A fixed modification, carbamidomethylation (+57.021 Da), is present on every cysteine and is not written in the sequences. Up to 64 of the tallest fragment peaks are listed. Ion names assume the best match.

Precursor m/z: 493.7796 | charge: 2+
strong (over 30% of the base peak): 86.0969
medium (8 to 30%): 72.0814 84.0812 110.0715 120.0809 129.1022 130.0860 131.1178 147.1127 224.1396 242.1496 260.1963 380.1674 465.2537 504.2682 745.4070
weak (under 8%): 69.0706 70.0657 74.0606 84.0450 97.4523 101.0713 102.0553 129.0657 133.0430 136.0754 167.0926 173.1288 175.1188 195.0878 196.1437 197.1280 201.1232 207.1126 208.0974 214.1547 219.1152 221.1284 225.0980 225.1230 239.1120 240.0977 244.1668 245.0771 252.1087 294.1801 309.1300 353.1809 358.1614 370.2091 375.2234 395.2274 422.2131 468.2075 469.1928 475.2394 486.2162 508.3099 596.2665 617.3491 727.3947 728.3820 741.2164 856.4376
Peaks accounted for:
86.0969 imm L/I
260.1963 y2
147.1127 y1
129.1022 y1-H2O
242.1496 b2
84.0812 imm K-NH3
745.4070 y6
224.1396 b2-H2O
504.2682 y4
130.0860 y1-NH3
225.1230 b2-NH3
728.3820 y6-NH3
856.4376 y7-NH3
617.3491 y5
102.0553 imm E
84.0450 imm E-H2O
727.3947 y6-H2O
375.2234 y3
214.1547 a2
358.1614 internal-IED
101.0713 imm Q
245.0771 internal-ED
353.1809 b3-NH3
486.2162 internal-QIED
370.2091 b3
Assignment: LQQIEDIK
Conf.: very high, 99%
Modifications: none; Elemental formula: C43H75N11O15; Error: +0.2 ppm; Bonds covered: 6 of 7; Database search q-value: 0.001; Species: Plasmodium berghei; Measured neutral mass: 985.545 Da; Stretches of unproven order: L1-Q2

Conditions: Protein digestion was performed with trypsin. The peptides were measured on Q Exactive Plus.